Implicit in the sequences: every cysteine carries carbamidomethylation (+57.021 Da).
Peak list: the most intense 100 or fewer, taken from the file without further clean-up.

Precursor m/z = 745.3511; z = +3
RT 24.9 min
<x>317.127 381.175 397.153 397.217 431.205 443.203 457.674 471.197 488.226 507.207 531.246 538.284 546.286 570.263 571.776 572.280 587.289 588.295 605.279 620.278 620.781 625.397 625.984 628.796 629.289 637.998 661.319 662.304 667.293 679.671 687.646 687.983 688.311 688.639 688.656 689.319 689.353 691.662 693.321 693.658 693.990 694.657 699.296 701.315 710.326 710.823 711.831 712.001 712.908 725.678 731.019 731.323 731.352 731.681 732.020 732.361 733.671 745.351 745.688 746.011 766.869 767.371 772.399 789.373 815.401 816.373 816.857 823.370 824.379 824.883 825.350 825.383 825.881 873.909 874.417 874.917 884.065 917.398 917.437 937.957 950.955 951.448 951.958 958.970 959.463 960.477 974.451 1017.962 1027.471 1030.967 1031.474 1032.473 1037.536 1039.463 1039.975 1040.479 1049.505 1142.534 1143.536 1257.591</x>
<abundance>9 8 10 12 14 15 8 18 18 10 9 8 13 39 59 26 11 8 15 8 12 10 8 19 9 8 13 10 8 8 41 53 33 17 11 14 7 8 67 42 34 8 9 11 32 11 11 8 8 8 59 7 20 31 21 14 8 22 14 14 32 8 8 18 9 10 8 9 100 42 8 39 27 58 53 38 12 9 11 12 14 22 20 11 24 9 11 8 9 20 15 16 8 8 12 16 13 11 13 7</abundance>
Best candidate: GVCK[+43.0058]VDLYNPAGQQDQDRK
How sure: 0.90
Not ruled out: n/a
Modifications: carbamylation on K4
Monoisotopic mass: 2233.0546 Da
Backbone bonds with an ion: 13 of 18
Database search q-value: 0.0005
Measured neutral mass: 2233.031 Da
Order taken from the database: G1-V2, P10-A11, Q16-K19
Annotated peaks: 546.286 = y4; 661.319 = y5; 789.373 = y6; 917.437 = y7; 974.451 = y8; 1142.534 = y10; 571.776 = y10++; 628.796 = y11++; 710.326 = y12++; 766.869 = y13++; 824.379 = y14++; 873.909 = y15++; 959.463 = y16++; 693.321 = y17+++; 317.127 = b3; 488.226 = b4; 587.289 = b5; 815.401 = b7; 1027.471 = y9-H2O; 620.278 = y11-NH3++; 701.315 = y12-H2O++; 950.955 = y16-NH3++; 1030.967 = y17-NH3++; 471.197 = b4-NH3; 570.263 = b5-NH3; 745.351 = p+++; 431.205 = int VCK[+43.0058]; 572.280 = y10++ isotope; 588.295 = b5 isotope; 620.781 = y11-NH3++ isotope; 693.658 = y17+++ isotope; 693.990 = y17+++ 2nd isotope; 710.823 = y12++ isotope; 745.688 = p+++ isotope; 767.371 = y13++ isotope; 824.883 = y14++ isotope; 825.383 = y14++ 2nd isotope; 825.881 = y14++ 3rd isotope; 874.417 = y15++ isotope; 874.917 = y15++ 2nd isotope; 1031.474 = y17-NH3++ isotope; 1143.536 = y10 isotope

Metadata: Protein cleavage by trypsin. Instrument of acquisition: timsTOF Pro.